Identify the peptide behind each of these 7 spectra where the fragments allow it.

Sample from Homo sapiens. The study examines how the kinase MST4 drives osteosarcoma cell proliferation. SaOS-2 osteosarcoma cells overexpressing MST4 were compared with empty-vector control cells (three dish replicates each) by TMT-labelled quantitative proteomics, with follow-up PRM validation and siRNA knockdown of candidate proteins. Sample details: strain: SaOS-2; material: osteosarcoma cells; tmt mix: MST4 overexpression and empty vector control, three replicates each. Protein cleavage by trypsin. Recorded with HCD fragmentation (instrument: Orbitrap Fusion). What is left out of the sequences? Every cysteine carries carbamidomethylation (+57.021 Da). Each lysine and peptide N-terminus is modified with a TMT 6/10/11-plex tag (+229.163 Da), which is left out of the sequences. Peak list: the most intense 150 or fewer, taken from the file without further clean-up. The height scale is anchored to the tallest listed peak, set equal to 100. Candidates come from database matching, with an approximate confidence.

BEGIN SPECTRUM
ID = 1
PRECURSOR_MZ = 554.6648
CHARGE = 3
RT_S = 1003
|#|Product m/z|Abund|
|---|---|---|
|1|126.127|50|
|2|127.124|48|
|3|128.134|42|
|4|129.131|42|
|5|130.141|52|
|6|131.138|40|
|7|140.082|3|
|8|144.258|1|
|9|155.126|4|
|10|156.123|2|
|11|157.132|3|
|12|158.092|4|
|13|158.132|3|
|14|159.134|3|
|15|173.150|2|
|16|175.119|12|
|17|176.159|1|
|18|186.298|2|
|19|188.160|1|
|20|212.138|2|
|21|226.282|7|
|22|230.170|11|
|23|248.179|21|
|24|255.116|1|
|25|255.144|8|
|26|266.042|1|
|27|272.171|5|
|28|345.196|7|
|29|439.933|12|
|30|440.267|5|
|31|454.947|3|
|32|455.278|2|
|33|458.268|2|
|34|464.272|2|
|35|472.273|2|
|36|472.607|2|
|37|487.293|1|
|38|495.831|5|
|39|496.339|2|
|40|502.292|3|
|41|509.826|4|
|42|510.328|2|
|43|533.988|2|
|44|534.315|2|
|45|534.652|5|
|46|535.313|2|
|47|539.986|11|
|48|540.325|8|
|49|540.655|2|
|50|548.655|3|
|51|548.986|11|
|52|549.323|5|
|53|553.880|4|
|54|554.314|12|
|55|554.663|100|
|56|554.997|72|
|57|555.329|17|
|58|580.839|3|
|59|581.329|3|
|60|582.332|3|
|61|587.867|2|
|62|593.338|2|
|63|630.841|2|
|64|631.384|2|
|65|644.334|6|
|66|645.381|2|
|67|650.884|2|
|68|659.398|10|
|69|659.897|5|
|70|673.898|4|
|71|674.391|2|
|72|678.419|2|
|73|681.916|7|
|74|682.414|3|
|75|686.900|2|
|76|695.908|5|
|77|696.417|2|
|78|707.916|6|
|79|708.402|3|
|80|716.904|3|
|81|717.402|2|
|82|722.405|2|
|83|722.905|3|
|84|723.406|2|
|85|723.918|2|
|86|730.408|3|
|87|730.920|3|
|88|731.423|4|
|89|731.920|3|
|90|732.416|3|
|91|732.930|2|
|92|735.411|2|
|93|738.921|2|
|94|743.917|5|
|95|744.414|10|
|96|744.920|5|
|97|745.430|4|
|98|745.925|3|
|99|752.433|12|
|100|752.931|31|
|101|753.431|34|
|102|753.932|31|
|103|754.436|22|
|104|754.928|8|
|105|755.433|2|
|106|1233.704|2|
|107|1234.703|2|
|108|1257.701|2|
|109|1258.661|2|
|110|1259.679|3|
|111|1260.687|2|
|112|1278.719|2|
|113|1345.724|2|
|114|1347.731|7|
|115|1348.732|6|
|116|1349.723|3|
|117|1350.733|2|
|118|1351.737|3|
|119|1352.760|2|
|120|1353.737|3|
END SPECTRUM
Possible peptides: no confident match

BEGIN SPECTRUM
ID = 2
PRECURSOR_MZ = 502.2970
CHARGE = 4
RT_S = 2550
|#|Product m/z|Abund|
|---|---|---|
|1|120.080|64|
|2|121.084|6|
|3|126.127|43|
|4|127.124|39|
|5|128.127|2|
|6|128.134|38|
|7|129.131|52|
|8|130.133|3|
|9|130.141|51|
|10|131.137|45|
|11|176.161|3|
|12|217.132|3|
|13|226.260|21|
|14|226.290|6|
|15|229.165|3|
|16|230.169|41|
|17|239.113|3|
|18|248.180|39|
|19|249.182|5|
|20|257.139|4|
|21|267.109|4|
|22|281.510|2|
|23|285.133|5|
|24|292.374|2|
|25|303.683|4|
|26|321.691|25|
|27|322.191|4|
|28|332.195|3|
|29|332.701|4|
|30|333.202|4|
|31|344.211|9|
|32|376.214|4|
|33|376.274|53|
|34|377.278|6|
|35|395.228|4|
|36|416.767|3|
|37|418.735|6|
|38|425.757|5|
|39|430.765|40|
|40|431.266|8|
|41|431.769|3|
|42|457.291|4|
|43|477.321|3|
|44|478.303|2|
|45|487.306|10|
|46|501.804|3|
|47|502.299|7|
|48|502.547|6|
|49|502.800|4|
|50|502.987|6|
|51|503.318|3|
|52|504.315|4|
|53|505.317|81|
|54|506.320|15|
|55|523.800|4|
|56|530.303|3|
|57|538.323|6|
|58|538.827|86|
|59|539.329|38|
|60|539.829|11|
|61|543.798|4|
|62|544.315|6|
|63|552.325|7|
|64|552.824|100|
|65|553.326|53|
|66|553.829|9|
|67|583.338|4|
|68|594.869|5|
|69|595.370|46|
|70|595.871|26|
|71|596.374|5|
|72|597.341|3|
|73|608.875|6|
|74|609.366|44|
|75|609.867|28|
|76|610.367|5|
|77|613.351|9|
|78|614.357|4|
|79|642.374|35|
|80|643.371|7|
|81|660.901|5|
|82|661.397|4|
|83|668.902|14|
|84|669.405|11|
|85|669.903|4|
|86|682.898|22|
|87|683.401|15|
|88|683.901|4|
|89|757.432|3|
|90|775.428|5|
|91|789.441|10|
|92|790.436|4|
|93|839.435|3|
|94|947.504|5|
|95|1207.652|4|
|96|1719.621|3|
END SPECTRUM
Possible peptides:
  NPPKNVQQHEK (prob. 55%)
Fragment ions: 126.127 tag reporter, 127.124 tag reporter, 128.127 tag reporter, 128.134 tag reporter, 129.131 tag reporter, 130.133 tag reporter, 130.141 tag reporter, 131.137 tag reporter, 230.169 cleaved tag, 321.691 y3^2, 322.191 y3^2 M+1, 344.211 b1, 376.274 y1, 377.278 y1 M+1, 487.306 y2-H2O, 502.299 p^4, 502.547 p^4 M+1, 502.800 p^4 M+2, 505.317 y2, 506.320 y2 M+1, 538.323 b3, 642.374 y3, 682.898 b8^2, 683.401 b8^2 M+1, 683.901 b8^2 M+2

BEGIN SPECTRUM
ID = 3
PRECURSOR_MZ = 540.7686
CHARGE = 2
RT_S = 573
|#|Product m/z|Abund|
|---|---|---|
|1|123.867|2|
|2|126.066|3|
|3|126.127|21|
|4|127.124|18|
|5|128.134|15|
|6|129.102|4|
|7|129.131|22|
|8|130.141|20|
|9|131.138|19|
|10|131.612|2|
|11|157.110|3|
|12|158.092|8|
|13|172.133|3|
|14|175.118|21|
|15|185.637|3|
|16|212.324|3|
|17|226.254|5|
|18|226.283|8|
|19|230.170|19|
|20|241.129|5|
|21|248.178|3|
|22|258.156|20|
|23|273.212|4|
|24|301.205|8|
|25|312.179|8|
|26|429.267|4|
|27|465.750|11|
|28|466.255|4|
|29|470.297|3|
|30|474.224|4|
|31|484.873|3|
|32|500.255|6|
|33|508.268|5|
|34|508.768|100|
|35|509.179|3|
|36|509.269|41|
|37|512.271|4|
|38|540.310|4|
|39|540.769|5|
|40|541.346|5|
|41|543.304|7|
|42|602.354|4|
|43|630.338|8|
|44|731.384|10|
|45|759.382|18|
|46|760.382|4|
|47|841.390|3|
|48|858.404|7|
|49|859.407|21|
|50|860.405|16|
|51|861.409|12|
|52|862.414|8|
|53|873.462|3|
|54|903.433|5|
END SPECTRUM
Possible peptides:
  AQNSEM[Oxidation]R (prob. 85%)
Fragment ions: 126.127 tag reporter, 127.124 tag reporter, 128.134 tag reporter, 129.131 tag reporter, 130.141 tag reporter, 131.138 tag reporter, 158.092 y1-NH3, 175.118 y1, 230.170 cleaved tag, 258.156 y2-CH4SO, 273.212 a1, 301.205 b1, 429.267 b2, 508.768 p-CH4SO^2, 509.269 p-CH4SO^2 M+1, 540.769 p^2, 543.304 b3, 630.338 b4, 731.384 a5, 759.382 b5, 760.382 b5 M+1

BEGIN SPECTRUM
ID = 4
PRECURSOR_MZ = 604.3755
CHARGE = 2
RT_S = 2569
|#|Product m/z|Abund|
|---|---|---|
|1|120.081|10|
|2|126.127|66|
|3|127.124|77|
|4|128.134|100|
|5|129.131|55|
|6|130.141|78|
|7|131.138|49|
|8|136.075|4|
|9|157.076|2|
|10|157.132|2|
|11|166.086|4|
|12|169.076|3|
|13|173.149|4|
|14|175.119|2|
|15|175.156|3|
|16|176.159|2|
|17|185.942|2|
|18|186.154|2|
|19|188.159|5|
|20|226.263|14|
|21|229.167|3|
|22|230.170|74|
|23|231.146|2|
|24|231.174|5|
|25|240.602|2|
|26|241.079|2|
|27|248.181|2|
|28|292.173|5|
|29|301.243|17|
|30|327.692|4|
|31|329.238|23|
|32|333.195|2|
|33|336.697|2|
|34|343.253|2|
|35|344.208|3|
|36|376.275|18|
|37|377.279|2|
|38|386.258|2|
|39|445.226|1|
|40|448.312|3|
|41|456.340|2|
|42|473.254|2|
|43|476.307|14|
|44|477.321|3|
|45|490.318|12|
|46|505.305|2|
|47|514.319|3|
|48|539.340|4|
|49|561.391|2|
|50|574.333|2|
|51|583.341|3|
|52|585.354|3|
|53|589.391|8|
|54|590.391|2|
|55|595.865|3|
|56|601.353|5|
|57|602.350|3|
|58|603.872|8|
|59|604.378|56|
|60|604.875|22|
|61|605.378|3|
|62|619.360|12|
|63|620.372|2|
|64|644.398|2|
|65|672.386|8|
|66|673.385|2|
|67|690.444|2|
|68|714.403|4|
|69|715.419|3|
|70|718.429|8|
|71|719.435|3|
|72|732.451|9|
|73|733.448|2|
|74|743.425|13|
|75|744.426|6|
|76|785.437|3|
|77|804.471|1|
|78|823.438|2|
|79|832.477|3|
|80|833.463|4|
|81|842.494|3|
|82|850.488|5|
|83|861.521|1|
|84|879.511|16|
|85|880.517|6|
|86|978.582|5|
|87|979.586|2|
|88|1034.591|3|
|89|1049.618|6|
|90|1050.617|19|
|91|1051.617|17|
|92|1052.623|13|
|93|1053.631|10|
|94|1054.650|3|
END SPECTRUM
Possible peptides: unidentified

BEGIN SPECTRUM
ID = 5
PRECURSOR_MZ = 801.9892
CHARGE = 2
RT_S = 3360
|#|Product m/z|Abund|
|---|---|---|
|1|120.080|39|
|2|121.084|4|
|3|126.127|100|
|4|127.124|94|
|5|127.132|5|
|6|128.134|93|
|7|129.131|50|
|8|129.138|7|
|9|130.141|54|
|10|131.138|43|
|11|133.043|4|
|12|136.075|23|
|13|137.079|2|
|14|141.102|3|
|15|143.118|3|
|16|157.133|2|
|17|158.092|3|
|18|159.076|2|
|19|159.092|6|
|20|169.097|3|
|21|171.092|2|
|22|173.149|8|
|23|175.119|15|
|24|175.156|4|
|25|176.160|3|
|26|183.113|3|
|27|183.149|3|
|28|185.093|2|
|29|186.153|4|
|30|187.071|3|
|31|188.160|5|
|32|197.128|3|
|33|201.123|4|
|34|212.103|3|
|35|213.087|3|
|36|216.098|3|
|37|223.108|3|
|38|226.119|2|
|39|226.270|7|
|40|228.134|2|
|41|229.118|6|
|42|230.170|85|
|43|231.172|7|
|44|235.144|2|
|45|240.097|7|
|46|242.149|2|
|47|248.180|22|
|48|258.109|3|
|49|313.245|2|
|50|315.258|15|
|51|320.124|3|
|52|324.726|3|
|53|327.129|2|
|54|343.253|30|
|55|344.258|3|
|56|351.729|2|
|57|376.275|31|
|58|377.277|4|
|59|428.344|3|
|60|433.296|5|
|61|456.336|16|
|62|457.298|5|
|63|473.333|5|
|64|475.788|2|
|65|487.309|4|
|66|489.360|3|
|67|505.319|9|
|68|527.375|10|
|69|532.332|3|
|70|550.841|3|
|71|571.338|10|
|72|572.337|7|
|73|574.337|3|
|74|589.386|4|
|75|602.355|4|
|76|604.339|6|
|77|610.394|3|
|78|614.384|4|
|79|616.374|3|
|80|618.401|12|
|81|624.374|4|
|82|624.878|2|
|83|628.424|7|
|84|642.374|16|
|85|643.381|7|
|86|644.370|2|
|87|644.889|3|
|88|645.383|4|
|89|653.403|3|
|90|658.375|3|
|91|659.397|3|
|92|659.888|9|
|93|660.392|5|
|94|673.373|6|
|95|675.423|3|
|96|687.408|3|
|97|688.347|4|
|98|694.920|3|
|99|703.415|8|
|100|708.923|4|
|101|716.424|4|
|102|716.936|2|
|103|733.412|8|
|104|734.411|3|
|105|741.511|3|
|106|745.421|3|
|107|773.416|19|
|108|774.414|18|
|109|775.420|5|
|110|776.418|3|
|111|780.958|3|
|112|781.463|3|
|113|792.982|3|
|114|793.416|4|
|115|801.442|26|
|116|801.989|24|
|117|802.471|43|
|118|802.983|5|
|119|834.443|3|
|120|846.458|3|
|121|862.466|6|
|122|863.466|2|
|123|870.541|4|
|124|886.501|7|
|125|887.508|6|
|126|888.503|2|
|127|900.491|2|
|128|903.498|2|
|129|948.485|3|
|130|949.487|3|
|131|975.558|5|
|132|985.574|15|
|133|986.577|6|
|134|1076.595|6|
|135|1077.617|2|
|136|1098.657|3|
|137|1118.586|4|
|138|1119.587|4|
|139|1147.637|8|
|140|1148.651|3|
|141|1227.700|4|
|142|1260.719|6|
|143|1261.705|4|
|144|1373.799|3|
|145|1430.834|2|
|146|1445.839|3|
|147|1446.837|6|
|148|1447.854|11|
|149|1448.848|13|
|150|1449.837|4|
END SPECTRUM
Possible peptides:
  IVSVIDEEIK (prob. 65%)
Fragment ions: 126.127 tag reporter, 127.124 tag reporter, 127.132 tag reporter, 128.134 tag reporter, 129.131 tag reporter, 129.138 tag reporter, 130.141 tag reporter, 131.138 tag reporter, 230.170 cleaved tag, 231.172 cleaved tag M+1, 315.258 a1, 343.253 b1, 344.258 b1 M+1, 376.275 y1, 377.277 y1 M+1, 489.360 y2, 618.401 y3, 628.424 b4, 741.511 b5, 792.982 p-H2O^2, 801.989 p^2, 862.466 y5, 863.466 y5 M+1, 975.558 y6, 985.574 b7, 986.577 b7 M+1, 1227.700 b9, 1260.719 y9

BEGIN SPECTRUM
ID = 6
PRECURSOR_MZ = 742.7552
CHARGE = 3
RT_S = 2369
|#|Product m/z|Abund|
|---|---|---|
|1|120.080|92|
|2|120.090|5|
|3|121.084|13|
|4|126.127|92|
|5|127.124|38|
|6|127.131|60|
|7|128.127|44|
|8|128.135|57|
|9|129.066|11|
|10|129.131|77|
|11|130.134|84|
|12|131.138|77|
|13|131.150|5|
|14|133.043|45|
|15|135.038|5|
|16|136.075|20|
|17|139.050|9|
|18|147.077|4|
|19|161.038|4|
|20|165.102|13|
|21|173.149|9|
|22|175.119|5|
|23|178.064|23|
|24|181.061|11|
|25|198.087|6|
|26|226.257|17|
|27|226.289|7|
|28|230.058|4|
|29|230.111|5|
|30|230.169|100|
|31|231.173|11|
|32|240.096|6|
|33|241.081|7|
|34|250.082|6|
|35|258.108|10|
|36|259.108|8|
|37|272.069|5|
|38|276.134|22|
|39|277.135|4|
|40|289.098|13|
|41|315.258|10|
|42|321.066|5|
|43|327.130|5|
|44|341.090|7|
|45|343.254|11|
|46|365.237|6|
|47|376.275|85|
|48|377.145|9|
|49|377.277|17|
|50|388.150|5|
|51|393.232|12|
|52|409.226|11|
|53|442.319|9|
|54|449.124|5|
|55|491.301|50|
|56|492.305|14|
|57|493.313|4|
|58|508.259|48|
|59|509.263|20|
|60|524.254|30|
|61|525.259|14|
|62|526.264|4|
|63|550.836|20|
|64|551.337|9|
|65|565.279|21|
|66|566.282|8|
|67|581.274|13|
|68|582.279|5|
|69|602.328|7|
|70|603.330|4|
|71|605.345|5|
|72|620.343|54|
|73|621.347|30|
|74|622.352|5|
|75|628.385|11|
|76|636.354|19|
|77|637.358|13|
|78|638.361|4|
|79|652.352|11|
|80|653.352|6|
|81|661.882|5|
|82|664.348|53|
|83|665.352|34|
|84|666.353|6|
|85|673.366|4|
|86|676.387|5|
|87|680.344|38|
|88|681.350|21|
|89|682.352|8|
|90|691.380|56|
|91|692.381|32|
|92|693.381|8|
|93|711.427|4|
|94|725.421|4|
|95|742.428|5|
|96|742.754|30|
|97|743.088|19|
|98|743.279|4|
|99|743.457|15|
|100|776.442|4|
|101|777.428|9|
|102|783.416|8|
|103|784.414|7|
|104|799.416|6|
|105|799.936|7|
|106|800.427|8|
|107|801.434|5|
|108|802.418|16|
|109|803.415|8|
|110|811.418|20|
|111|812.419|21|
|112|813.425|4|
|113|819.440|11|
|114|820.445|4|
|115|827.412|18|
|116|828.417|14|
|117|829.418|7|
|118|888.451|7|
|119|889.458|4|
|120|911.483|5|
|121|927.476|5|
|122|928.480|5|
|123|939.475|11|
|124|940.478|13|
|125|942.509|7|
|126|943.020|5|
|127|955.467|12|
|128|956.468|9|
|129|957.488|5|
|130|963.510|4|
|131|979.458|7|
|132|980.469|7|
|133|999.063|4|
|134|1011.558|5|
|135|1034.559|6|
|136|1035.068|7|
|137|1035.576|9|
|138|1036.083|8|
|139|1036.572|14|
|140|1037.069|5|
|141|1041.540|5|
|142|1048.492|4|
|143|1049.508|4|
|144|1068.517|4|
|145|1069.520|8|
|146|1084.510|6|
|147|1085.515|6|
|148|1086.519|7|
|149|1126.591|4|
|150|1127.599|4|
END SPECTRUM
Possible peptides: none found

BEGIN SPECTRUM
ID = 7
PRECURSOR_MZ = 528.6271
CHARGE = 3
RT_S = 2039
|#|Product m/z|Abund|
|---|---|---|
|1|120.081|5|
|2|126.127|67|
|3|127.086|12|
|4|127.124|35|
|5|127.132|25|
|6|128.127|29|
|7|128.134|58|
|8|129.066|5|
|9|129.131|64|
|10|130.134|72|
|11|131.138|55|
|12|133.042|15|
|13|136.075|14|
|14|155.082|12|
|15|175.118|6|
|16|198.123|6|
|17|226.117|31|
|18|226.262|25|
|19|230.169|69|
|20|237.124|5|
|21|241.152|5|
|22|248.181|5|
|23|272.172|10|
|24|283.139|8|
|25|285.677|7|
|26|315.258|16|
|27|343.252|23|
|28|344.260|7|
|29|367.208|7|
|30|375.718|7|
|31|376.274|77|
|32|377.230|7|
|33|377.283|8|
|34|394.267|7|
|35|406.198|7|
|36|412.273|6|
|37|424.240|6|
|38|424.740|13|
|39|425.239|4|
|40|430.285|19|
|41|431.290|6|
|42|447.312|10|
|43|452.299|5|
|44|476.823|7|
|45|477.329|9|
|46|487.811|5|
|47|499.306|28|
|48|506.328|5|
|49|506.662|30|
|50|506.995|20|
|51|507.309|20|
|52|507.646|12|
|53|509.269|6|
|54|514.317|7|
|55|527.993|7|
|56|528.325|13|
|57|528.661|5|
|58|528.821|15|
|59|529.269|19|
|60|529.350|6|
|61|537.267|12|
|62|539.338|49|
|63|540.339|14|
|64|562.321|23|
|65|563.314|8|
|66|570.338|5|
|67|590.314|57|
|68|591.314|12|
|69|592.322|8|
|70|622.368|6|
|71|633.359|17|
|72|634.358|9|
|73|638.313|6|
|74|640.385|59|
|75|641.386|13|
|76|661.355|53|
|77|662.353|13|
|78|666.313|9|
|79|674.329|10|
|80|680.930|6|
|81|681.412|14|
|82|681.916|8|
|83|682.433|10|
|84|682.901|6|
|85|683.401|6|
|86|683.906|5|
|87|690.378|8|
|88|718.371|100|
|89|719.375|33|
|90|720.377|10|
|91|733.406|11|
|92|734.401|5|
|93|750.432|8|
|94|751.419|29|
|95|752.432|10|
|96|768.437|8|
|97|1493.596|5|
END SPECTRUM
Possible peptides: no confident match